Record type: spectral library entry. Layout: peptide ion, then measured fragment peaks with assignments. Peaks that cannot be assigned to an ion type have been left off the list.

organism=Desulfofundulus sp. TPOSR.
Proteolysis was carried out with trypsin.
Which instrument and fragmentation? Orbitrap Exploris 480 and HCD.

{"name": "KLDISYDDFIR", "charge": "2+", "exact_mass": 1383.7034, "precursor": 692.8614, "ms2": [[1256.622,58,"y10"],[1143.537,100,"y9"],[1028.509,45,"y8"],[950.449,7,"b8"],[915.425,78,"y7"],[835.428,4,"b7"],[828.391,21,"y6"],[665.327,11,"y5"],[550.302,18,"y4"],[470.298,9,"b4"],[442.303,11,"a4"],[435.274,22,"y3"],[357.214,17,"b3"],[340.188,8,"b3-17"],[339.204,8,"b3-18"],[288.206,4,"y2"],[271.180,4,"y2-17"],[242.188,11,"b2"],[225.161,4,"b2-17"],[224.178,5,"b2-18"],[214.192,5,"a2"],[201.125,4,"IS internal"],[175.120,34,"y1"],[136.076,7,"immonium Y"],[120.081,6,"immonium F"],[101.108,10,"a1"]]}
Conf.: near certain, 99%